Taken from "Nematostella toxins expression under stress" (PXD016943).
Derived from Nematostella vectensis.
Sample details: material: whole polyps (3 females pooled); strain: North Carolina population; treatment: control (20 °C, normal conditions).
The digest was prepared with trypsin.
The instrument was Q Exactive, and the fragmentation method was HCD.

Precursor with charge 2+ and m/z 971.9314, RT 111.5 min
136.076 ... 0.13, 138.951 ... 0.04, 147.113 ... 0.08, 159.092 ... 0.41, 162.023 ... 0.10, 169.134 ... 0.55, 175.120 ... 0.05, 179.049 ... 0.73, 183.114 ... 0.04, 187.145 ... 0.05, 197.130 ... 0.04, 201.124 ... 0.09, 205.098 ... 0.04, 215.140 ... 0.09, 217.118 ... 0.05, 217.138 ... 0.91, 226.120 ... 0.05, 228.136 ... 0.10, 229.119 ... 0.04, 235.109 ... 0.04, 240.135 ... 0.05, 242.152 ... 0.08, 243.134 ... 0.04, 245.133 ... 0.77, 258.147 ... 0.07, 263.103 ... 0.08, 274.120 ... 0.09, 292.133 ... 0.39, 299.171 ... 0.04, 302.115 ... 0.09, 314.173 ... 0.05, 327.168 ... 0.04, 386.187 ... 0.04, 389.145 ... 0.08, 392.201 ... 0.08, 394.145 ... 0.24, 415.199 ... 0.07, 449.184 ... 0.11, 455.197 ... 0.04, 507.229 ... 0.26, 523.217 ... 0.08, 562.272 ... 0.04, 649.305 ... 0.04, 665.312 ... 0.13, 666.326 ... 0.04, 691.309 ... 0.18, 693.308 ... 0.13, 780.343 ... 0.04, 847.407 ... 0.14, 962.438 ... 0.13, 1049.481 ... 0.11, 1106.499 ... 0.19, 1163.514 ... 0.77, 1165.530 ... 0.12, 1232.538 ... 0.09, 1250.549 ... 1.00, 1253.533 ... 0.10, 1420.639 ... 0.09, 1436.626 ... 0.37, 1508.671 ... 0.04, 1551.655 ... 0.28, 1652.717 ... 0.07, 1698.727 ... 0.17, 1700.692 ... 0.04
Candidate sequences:
1) LMFDWSGGSDRPASGSLC[Carbamidomethyl] (prob. 99%)
PTMs: carbamidomethylation on C18 | Calculated monoisotopic mass: 1941.8349 Da | Intensity explained: 79% | Bond coverage: 13 of 17 | Protein: Dihydropteridine reductase (NEMVEDRAFT_v1g242045, A7S0R5) | Measured neutral mass: 1941.848 Da | Termini: one end was not made by the enzyme
Marked peaks:
- imm W, 159.092
- y1, 179.049
- int. SL-H2O, 183.114
- int. SL, 201.124
- a2, 217.138
- int. FD-CO, 235.109
- int. GSL-H2O, 240.135
- b2, 245.133
- int. GSL, 258.147
- int. FD, 263.103
- int. WS, 274.120
- y2, 292.133
- int. DW, 302.115
- int. DWS, 389.145
- b3, 392.201
- int. MFD, 394.145
- int. FDW, 449.184
- b4, 507.229
- y5, 523.217
- a5, 665.312
- y7, 691.309
- b5, 693.308
- b6, 780.343
- y8, 847.407
- y9, 962.438
- y10, 1049.481
- y11, 1106.499
- y12, 1163.514
- y13-H2O, 1232.538
- y13, 1250.549
- b13, 1420.639
- y14, 1436.626
- y15, 1551.655
- y16, 1698.727